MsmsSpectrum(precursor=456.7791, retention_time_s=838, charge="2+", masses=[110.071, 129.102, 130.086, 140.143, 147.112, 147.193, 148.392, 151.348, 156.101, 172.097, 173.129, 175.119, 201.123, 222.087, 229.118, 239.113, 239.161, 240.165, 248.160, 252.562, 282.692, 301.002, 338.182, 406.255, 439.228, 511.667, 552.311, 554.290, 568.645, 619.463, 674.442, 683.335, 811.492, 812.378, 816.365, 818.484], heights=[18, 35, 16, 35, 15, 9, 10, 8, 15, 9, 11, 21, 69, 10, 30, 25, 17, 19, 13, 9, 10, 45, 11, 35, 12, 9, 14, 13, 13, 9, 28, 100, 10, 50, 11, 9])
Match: THK[+72.0211]LITK
Match confidence: fairly confident, 90%
Other contenders: n/a
Modified residues: lactylation on K3; Elemental formula: C41H73N11O12; Explained intensity: 27%; Protein: Uncharacterized protein LOC113208044 (LOC113208044, A0A6J1SMV1); Measured neutral mass: 911.544 Da; Stretches of unproven order: none
Labelled peaks: imm(H) = 110.071, y1-18 = 129.102, y1-17 = 130.086, y1 = 147.112, b2 = 239.113, y2 = 248.160, y6^2+ = 406.255, b3 = 439.228, b4 = 552.311, y5 = 674.442

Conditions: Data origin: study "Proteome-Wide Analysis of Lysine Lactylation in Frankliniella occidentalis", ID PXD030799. Taxon: Frankliniella sp. BIOUG14947-G11. Survey of lysine lactylation across the proteome of the western flower thrips, a vector of plant viruses. Whole thrips proteins were digested and lactylated peptides were enriched with an anti-lactyllysine antibody; there are no experimental groups. Sample conditions: material: whole insect; extract: anti-lactyllysine immunoaffinity enrichment. The digestion used trypsin. MS2 spectra: HCD, acquired on Q Exactive HF.